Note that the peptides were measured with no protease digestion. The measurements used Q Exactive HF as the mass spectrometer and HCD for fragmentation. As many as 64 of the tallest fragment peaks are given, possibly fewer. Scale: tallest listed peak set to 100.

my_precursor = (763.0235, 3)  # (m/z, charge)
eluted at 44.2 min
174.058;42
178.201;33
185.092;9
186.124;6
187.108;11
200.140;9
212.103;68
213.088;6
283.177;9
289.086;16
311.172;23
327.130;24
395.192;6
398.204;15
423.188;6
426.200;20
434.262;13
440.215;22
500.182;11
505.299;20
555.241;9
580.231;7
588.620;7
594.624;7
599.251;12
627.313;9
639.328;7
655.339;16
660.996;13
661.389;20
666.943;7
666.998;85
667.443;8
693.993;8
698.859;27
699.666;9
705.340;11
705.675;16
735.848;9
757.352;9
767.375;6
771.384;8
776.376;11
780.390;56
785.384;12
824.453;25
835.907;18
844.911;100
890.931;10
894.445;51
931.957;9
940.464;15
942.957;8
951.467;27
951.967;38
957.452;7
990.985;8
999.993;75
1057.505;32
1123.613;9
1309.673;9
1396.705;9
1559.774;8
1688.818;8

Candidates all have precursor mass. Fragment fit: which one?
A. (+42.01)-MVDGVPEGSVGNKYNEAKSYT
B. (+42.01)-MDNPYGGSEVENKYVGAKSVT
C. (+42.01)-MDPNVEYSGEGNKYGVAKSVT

C, sequence (+42.01)-MDPNVEYSGEGNKYGVAKSVT. The b and y ions that match come to 2 for A, 11 for B and 21 for C.

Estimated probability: 0.99
Peaks accounted for: 174.058 = b1, 185.092 = internal-DP-28, 187.108 = internal-SV, 200.140 = internal-AK, 212.103 = internal-PN, 213.088 = internal-DP, 289.086 = b2, 311.172 = internal-PNV, 327.130 = internal-DPN, 426.200 = internal-DPNV, 434.262 = y4, 440.215 = internal-PNVE, 500.182 = b4, 505.299 = y5, 599.251 = b5, 655.339 = y13(2+), 661.389 = y7, 666.998 = y19(3+), 698.859 = y14(2+), 705.340 = y20(3+), 705.675 = y20(3+) isotope, 757.352 = parent-17(3+), 771.384 = y15-18(2+), 780.390 = y15(2+), 824.453 = y8, 835.907 = y16-18(2+), 844.911 = y16(2+), 894.445 = y17(2+), 942.957 = y18-17(2+), 951.467 = y18(2+), 951.967 = y18(2+) isotope, 990.985 = y19-18(2+), 999.993 = y19(2+), 1057.505 = y20(2+), 1123.613 = y11, 1309.673 = y13, 1396.705 = y14, 1559.774 = y15, 1688.818 = y16